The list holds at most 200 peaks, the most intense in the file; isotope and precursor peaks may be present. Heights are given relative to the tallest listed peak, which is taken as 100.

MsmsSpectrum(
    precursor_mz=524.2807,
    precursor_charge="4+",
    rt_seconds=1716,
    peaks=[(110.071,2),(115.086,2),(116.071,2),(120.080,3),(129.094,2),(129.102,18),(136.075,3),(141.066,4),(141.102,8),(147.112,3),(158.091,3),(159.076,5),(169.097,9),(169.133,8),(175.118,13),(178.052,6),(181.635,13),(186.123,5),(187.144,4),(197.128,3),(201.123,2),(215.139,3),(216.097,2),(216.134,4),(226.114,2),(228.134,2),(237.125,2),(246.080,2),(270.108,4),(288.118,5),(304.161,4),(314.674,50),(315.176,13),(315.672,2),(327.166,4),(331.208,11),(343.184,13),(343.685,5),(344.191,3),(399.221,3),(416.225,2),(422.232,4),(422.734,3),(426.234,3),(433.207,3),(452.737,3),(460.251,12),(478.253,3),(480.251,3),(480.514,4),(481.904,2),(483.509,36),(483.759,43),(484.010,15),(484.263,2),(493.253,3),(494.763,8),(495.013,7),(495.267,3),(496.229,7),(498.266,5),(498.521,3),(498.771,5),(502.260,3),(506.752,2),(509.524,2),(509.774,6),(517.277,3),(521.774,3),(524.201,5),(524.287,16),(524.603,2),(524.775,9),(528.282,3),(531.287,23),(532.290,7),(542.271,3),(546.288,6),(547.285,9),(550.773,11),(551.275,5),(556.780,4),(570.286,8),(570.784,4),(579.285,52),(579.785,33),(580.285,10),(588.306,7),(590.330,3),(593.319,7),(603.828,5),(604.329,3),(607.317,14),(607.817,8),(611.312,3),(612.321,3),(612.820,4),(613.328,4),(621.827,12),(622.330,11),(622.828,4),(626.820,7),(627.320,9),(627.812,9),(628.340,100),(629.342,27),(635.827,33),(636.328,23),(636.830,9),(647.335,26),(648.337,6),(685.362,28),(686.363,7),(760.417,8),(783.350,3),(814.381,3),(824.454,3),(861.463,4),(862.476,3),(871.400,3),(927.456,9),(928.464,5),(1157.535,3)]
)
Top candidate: [Carbamidomethyl]-ASKPM[Oxidation]KPAASDLPVPAEGVR 0.40 or ASK[Carbamidomethyl]PM[Oxidation]KPAASDLPVPAEGVR 0.15 or ASKPM[Oxidation]K[Carbamidomethyl]PAASDLPVPAEGVR 0.10 or another sequence or form 0.35
Precursor neutral mass: 2093.094 Da
What each peak is, taking the likeliest candidate: y1 at 175.118; y3 at 331.208; y4 at 460.251; y5 at 531.287; y6 at 628.340; y6 2+ at 314.674; y8 at 824.454; b2 at 216.097; b9 2+ at 478.253; b10 2+ at 521.774; b11 2+ at 579.285; b12 2+ at 635.827; y1-NH3 at 158.091; y6-NH3 at 611.312; b3-NH3 at 327.166; b12-H2O 2+ at 626.820; int. AS-H2O at 141.066; int. PA-CO at 141.102; int. AS at 159.076; int. PA at 169.097; int. PV-CO at 169.133; int. PV at 197.128; int. SK at 216.134; y6 2+ M+1 at 315.176; y5 M+1 at 532.290; b11 2+ M+1 at 579.785; b11 2+ M+2 at 580.285; b12-H2O 2+ M+1 at 627.320; y6 M+1 at 629.342; b12 2+ M+1 at 636.328; b12 2+ M+2 at 636.830

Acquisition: Derived from Mus musculus. The sample: material: keratinocytes; genotype: Cre-inducible TurboID-MAP3K1 transgenic. Digestion enzyme: trypsin. Tandem mass spectra were obtained on Orbitrap Eclipse by means of HCD fragmentation.